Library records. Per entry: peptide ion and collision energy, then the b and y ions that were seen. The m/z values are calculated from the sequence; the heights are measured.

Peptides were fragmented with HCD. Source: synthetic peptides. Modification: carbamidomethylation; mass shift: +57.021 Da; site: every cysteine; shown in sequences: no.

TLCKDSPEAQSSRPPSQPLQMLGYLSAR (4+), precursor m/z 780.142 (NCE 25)
175.119 2 y1
215.139 7 b2
246.156 4 y2
333.188 7 y3
375.170 2 b3
390.224 2 y7^2+
446.272 8 y4
466.213 3 b8^2+
501.732 5 b9^2+
519.774 2 y9^2+
565.761 7 b10^2+
605.330 2 y16^3+
618.292 13 b5
623.964 5 b17^3+
624.842 11 y11^2+
656.314 3 b18^3+
666.357 77 y6
694.009 5 b19^3+
705.324 4 b6
730.844 18 b13^2+
736.695 3 b20^3+
779.441 29 y7
871.412 7 b16^2+
910.482 34 y8
915.133 1 y25^3+
931.419 4 b8
935.442 100 b17^2+
951.007 3 y17^2+
968.476 7 y26^3+
994.523 12 y18^2+
1002.456 4 b9
1038.540 36 y9
1040.510 27 b19^2+
1058.552 5 y19^2+
1094.071 3 y20^2+
1104.539 21 b20^2+
1130.515 2 b10
1151.624 3 y10
1170.060 10 b21^2+
1248.677 4 y11
1255.112 2 b23^2+
1304.579 1 b12

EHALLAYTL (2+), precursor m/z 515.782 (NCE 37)
132.102 53 y1
233.150 70 y2
267.109 57 b2
338.146 100 b3
396.213 1 y3
450.235 2 b8^2+
451.230 57 b4
564.314 42 b5
635.351 70 b6
798.414 7 b7
899.462 1 b8

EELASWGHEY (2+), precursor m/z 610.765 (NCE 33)
182.081 5 y1
259.092 100 b2
311.124 2 y2
346.145 1 y5^2+
372.177 17 b3
389.661 4 y6^2+
443.214 2 b4
448.183 53 y3
505.204 69 y4
691.283 50 y5
778.315 99 y6
849.353 75 y7
910.405 1 b8
962.437 35 y8
1091.479 1 y9

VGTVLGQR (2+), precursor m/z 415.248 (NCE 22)
157.097 14 b2
175.119 9 y1
237.145 1 y4^2+
258.145 18 b3
286.679 4 y5^2+
303.178 3 y2
337.203 8 y6^2+
357.213 17 b4
360.199 66 y3
365.714 1 y7^2+
470.297 5 b5
473.283 100 y4
572.352 31 y5
673.399 22 y6
730.421 45 y7

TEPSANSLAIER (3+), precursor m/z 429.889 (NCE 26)
175.119 15 y1
231.098 71 b2
344.703 94 y6^2+
401.725 76 y7^2+
688.399 100 y6
802.442 18 y7

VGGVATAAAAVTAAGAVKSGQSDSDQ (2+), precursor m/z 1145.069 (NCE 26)
147.076 5 y1
214.119 6 b3
262.103 4 y2
313.187 10 b4
349.135 5 y3
384.224 16 b5
485.272 12 b6
551.194 11 y5
556.309 26 b7
627.346 27 b8
698.383 30 b9
736.274 10 y7
769.420 58 b10
823.306 17 y8
868.489 31 b11
953.461 4 y21^2+
969.536 13 b12
971.005 4 b23^2+
1040.573 8 b13
1050.470 26 y10
1072.035 5 b25^2+
1111.611 9 b14
1121.507 18 y11
1178.528 81 y12
1239.669 8 b16
1249.566 66 y13
1320.603 49 y14
1421.650 100 y15
1520.719 47 y16
1591.756 46 y17
1662.793 35 y18
1733.830 29 y19
1738.945 6 b21
1804.867 12 y20
1905.915 6 y21

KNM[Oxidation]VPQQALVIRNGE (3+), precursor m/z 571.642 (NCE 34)
148.060 56 y1
205.082 4 y2
243.145 12 b2
293.655 6 b5^2+
319.125 4 y3
344.193 7 y6^2+
357.684 23 b6^2+
390.181 7 b3
400.735 1 y7^2+
421.713 28 b7^2+
457.232 27 b8^2+
475.226 26 y4
489.249 91 b4
513.774 3 b9^2+
563.308 3 b10^2+
586.302 13 b5
588.310 87 y5
612.838 4 y11^2+
619.850 2 b11^2+
662.373 1 y12^2+
687.378 100 y6
714.360 29 b6
783.433 3 b14^2+
792.912 39 y14^2+
800.462 76 y7
842.419 8 b7
871.500 41 y8
913.456 14 b8
999.558 14 y9
1026.540 5 b9

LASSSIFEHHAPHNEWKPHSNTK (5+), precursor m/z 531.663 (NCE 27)
147.113 29 y1
185.128 100 b2
342.177 30 y6^2+
492.244 29 y12^3+
510.248 29 b14^3+
553.262 30 b15^3+
561.610 20 y14^3+
607.296 40 y15^3+
620.807 40 y10^2+
639.317 13 b12^2+
650.310 34 y16^3+
683.347 46 y6
690.338 30 b18^3+
699.333 96 y17^3+
737.028 51 y18^3+
737.863 32 y12^2+
766.038 92 y19^3+
795.049 76 y20^3+
824.060 17 y21^3+
841.911 17 y14^2+

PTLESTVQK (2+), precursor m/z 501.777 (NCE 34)
147.113 51 y1
199.108 84 b2
275.171 49 y2
312.192 12 b3
374.240 20 y3
441.234 34 b4
475.287 17 y4
528.266 6 b5
562.320 51 y5
629.314 9 b6
691.362 64 y6
728.383 6 b7
804.446 100 y7
856.441 4 b8
905.494 98 y8

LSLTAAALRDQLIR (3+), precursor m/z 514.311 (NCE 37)
175.119 31 y1
201.123 30 b2
201.147 1 y3^2+
288.203 2 y2
400.741 1 y6^2+
401.287 1 y3
457.283 2 y7^2+
492.801 7 y8^2+
528.320 21 y9^2+
529.346 23 y4
563.838 52 y10^2+
614.362 94 y11^2+
627.364 2 b12^2+
644.373 10 y5
670.904 70 y12^2+
714.420 100 y13^2+
897.552 2 b9
1140.637 1 b11
1253.721 4 b12